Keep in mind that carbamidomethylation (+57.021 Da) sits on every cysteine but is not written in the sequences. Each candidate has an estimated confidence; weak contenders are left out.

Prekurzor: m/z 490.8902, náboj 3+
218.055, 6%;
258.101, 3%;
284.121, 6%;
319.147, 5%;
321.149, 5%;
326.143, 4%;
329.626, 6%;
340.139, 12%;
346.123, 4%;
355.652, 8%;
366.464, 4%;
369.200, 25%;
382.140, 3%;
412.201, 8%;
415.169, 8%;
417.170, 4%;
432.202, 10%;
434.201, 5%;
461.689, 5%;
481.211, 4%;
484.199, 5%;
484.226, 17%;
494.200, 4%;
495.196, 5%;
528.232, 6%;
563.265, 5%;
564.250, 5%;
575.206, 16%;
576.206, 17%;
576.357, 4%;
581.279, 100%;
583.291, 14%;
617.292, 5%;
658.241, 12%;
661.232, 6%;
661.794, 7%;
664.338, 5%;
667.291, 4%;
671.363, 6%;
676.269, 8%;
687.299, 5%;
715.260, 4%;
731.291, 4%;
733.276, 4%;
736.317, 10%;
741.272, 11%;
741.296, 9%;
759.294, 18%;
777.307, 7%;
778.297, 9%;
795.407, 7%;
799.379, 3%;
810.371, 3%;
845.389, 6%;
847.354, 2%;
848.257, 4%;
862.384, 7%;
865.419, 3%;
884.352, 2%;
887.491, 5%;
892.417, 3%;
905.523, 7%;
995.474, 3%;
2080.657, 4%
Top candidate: HGYGCTTLPDGHR (confidence 99%)
Molecular formula: C61H91N21O20S
Calculated mass: 1469.6470 Da
Share of listed intensity explained: 46%
Bond coverage: 8 of 12
Protein: Junctophilin-2 (JPH2, Q9BR39)
Residues: 324-336
Order not fixed by the main ion series: G2-G4, G11-R13
What each peak is:
218.055, 6% (unassigned);
258.101, 3% (unassigned);
284.121, 6% (unassigned);
319.147, 5% (unassigned);
321.149, 5% (unassigned);
326.143, 4% (unassigned);
329.626, 6% (b6-H2O^2+);
340.139, 12% (b3-H2O);
346.123, 4% (unassigned);
355.652, 8% (unassigned);
366.464, 4% (unassigned);
369.200, 25% (y3);
382.140, 3% (unassigned);
412.201, 8% (unassigned);
415.169, 8% (b4);
417.170, 4% (unassigned);
432.202, 10% (unassigned);
434.201, 5% (unassigned);
461.689, 5% (unassigned);
481.211, 4% (unassigned);
484.199, 5% (unassigned);
484.226, 17% (y4);
494.200, 4% (unassigned);
495.196, 5% (unassigned);
528.232, 6% (unassigned);
563.265, 5% (y5-H2O);
564.250, 5% (y5-NH3);
575.206, 16% (b5);
576.206, 17% (unassigned);
576.357, 4% (unassigned);
581.279, 100% (y5);
583.291, 14% (unassigned);
617.292, 5% (unassigned);
658.241, 12% (b6-H2O);
661.232, 6% (unassigned);
661.794, 7% (unassigned);
664.338, 5% (unassigned);
667.291, 4% (y12^2+);
671.363, 6% (unassigned);
676.269, 8% (unassigned);
687.299, 5% (unassigned);
715.260, 4% (unassigned);
731.291, 4% (unassigned);
733.276, 4% (unassigned);
736.317, 10% (unassigned);
741.272, 11% (unassigned);
741.296, 9% (unassigned);
759.294, 18% (b7-H2O);
777.307, 7% (b7);
778.297, 9% (unassigned);
795.407, 7% (y7);
799.379, 3% (unassigned);
810.371, 3% (unassigned);
845.389, 6% (unassigned);
847.354, 2% (unassigned);
848.257, 4% (unassigned);
862.384, 7% (unassigned);
865.419, 3% (unassigned);
884.352, 2% (unassigned);
887.491, 5% (unassigned);
892.417, 3% (unassigned);
905.523, 7% (unassigned);
995.474, 3% (unassigned);
2080.657, 4% (unassigned)

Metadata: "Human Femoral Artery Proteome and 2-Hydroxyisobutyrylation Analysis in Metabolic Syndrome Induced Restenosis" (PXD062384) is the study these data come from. Biological source: Homo sapiens. Digestion protease: trypsin. Source instrument: timsTOF Pro. The peak lists were processed by MaxQuant, which moves fragments of known charge to their 1+ m/z.